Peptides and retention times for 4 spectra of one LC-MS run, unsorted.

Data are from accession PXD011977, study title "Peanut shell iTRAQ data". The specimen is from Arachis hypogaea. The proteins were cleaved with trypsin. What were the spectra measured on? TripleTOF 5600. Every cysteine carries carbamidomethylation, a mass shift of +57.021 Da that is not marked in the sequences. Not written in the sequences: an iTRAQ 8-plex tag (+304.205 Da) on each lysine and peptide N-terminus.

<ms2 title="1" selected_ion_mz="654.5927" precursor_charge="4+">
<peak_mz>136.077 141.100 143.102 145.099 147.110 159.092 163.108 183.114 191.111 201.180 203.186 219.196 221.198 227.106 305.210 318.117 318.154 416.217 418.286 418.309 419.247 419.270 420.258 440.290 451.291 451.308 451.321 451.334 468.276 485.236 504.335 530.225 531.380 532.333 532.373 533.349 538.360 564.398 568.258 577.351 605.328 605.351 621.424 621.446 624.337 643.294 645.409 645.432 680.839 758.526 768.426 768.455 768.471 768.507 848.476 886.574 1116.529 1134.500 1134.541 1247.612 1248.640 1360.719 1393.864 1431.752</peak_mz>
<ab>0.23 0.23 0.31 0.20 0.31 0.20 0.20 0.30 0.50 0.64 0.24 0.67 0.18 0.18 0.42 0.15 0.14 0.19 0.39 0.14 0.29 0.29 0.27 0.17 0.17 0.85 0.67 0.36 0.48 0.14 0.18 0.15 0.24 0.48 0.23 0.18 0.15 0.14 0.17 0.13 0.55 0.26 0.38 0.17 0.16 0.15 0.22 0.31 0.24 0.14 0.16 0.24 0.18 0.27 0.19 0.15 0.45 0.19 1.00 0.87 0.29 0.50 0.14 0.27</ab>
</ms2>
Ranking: {"YHPESSELLAMGEVFGIK": 0.99}
Peak annotations:
451.321	y1 +K
564.398	y2 +I
621.424	y3 +G
768.507	y4 +F
468.276	b1 +Y
605.328	b2 +H
416.217	b4^2 +PE
1134.541	b7 +SSE
1247.612	b8 +L
1360.719	b9 +L
1431.752	b10 +A
1116.529	b7-H2O
577.351	a2
643.294	PESSEL internal
136.077	imm Y
RT (min): 46.1

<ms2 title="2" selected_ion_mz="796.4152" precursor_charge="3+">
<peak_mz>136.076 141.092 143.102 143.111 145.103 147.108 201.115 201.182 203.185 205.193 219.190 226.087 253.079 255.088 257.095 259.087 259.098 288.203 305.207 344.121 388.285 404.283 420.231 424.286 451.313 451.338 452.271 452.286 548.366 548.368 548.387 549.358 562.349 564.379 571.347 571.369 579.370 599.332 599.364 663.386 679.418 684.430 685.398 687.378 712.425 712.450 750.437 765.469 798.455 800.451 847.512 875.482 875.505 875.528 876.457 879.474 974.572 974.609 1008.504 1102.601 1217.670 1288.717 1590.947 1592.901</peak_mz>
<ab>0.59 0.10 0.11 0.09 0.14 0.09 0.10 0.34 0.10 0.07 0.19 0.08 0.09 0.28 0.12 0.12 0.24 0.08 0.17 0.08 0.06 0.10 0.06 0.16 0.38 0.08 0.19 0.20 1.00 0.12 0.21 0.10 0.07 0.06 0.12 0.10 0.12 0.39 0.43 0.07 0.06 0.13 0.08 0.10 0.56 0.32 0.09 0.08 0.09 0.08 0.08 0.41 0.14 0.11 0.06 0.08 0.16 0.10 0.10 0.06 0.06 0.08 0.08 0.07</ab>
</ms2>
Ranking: {"FFIYVQNYEESDPK": 0.99}
Peak annotations:
451.313	y1 +K
548.368	y2 +P
663.386	y3 +D
750.437	y4 +S
879.474	y5 +E
1008.504	y6 +E
452.286	b1 +F
712.425	b3 +FI
875.505	b4 +Y
974.572	b5 +V
424.286	a1
571.347	a2
684.430	a3
136.076	imm Y
RT (min): 45.7

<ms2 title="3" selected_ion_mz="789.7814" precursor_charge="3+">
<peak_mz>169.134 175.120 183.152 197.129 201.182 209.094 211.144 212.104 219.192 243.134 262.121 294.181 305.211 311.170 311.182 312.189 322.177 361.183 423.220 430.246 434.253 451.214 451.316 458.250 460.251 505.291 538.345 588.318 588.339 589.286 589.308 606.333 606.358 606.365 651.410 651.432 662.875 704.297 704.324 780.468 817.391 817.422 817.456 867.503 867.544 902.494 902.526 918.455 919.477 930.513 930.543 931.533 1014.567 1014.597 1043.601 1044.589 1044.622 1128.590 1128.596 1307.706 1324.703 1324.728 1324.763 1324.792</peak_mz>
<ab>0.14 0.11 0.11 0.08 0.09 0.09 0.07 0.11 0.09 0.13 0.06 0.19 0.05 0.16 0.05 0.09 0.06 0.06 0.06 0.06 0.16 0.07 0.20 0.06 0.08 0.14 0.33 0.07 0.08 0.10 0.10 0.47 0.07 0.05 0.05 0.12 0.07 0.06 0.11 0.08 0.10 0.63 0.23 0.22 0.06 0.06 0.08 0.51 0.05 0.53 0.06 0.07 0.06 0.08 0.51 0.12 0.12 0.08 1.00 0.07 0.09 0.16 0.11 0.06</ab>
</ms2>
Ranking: {"EATPNLLPVNFSELSK": 0.99}
Peak annotations:
451.316	y1 +K
538.345	y2 +S
651.432	y3 +L
780.468	y4 +E
867.503	y5 +S
1014.567	y6 +F
1128.596	y7 +N
1324.728	y9 +PV
662.875	y9^2
434.253	b1 +E
505.291	b2 +A
606.333	b3 +T
817.422	b5 +PN
930.513	b6 +L
1043.601	b7 +L
1307.706	y9-NH3
588.339	b3-H2O
169.134	PV-CO internal
197.129	PV internal
211.144	LP internal
243.134	EL internal
311.170	PVN internal
361.183	VNF internal
305.211	cleaved tag
RT (min): 40.0

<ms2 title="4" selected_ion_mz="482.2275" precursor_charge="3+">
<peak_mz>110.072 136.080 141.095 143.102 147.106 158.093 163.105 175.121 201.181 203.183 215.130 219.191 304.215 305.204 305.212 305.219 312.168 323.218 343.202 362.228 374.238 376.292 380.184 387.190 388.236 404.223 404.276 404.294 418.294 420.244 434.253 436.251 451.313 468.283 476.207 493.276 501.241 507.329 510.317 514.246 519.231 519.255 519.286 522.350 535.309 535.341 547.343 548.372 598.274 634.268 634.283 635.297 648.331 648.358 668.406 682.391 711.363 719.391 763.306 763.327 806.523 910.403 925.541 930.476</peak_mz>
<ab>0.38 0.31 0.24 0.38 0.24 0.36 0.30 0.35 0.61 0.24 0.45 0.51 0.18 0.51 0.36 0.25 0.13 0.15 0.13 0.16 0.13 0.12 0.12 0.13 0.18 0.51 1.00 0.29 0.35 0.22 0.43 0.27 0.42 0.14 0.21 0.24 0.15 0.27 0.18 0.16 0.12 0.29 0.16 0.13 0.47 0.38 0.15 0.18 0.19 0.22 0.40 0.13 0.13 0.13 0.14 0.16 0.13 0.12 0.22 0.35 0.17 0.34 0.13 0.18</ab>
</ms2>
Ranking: {"VMFEDDGTAR": 0.99}
Peak annotations:
175.121	y1 +R
404.223	y4 +GTA
519.255	y5 +D
634.283	y6 +D
763.327	y7 +E
910.403	y8 +F
404.276	b1 +V
682.391	b3 +MF
158.093	y1-NH3
501.241	y5-H2O
376.292	a1
507.329	a2
305.212	cleaved tag
RT (min): 15.3